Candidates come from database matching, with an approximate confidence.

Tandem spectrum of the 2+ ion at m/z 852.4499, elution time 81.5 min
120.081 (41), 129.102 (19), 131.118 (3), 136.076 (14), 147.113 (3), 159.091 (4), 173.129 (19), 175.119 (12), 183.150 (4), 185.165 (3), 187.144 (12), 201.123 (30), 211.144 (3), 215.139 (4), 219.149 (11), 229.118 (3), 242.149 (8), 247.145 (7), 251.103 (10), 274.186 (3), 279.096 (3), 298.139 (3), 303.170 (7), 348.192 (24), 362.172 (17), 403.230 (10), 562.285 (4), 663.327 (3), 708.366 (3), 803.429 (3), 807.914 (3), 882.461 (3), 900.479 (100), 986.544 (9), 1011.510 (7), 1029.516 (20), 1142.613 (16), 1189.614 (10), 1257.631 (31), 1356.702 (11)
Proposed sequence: SLFVDLEPSVVDEVR (0.99)
Modified residues: none; Monoisotopic mass: 1702.8778 Da; Matched intensity: 74%; Backbone bonds with an ion: 10 of 14; Order not shown by the fragments: S1-L2, S9-D12
Peak annotations: 120.08 is F immonium | 173.13 is a(2) | 175.12 is y(1) | 201.12 is b(2) | 219.15 is FV-28 internal | 229.12 is DL internal | 247.15 is FV internal | 274.19 is y(2) | 348.19 is b(3) | 362.17 is FVD internal | 403.23 is y(3) | 562.29 is b(5) | 803.43 is y(7) | 882.46 is y(8)-18 | 900.48 is y(8) | 1011.51 is y(9)-18 | 1029.52 is y(9) | 1142.61 is y(10) | 1257.63 is y(11) | 1356.70 is y(12)

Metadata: Organism(s): Dreissena polymorpha. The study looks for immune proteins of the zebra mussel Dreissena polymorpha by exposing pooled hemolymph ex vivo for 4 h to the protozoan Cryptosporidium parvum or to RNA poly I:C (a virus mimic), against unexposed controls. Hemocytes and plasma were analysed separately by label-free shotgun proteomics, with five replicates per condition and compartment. enzyme=trypsin. The peptides were measured on Q Exactive HF.